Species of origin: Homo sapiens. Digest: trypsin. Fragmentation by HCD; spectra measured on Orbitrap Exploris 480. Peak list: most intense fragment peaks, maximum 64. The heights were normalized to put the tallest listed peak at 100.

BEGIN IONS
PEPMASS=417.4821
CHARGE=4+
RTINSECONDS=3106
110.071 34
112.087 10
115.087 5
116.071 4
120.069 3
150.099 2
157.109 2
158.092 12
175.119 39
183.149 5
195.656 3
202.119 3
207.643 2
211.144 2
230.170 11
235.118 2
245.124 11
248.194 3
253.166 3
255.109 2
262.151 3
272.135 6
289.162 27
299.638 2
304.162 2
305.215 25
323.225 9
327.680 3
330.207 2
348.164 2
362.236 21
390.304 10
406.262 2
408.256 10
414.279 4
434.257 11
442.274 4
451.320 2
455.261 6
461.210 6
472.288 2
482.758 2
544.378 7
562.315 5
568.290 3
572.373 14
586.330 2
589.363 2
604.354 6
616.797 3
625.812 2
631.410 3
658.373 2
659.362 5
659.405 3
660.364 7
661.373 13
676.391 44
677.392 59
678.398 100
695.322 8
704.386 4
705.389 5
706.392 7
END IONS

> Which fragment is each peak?
* 175.119 = y1 +R
* 289.162 = y2 +N
* 461.210 = y4 +GD
* 299.638 = y5++ +H
* 695.322 = y6 +P
* 348.164 = y6++
* 482.758 = y8++ +LR
* 568.290 = y10++ +GN
* 589.363 = b3 +(+304.21)-LNG
* 157.109 = y1-H2O
* 158.092 = y1-NH3
* 272.135 = y2-NH3
* 616.797 = y11-NH3++
* 390.304 = a1
* 110.071 = immonium H
* 112.087 = immonium R-NH3
* 305.215 = cleaved tag

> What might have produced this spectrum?
1. (+304.21)-LNGNLRPHGDNR [99%]